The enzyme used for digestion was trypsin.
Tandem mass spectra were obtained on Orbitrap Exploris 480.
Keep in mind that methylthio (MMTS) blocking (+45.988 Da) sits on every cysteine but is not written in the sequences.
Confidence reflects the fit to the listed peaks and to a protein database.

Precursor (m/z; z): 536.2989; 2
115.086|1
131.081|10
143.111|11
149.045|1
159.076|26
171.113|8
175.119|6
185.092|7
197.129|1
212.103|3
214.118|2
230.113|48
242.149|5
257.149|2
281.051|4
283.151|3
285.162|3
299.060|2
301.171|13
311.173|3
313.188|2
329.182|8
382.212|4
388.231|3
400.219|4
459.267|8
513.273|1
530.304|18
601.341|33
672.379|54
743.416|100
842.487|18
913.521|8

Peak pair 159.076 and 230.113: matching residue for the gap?
The distance between the peaks is 71.037, which fits the residue mass of alanine (A), 71.037.

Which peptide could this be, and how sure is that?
{"SAAVAAAAANVR": "99%"}

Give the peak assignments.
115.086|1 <?>
131.081|10 <a2>
143.111|11 <?>
149.045|1 <?>
159.076|26 <b2>
171.113|8 <internal AV>
175.119|6 <y1>
185.092|7 <?>
197.129|1 <?>
212.103|3 <b3-H2O>
214.118|2 <internal NV>
230.113|48 <b3>
242.149|5 <internal AAV>
257.149|2 <?>
281.051|4 <?>
283.151|3 <?>
285.162|3 <?>
299.060|2 <?>
301.171|13 <y6++>
311.173|3 <b4-H2O>
313.188|2 <internal AAVA>
329.182|8 <b4>
382.212|4 <b5-H2O>
388.231|3 <y3>
400.219|4 <b5>
459.267|8 <y4>
513.273|1 <y5-NH3>
530.304|18 <y5>
601.341|33 <y6>
672.379|54 <y7>
743.416|100 <y8>
842.487|18 <y9>
913.521|8 <y10>

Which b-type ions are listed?
b2, b3, b4 and b5.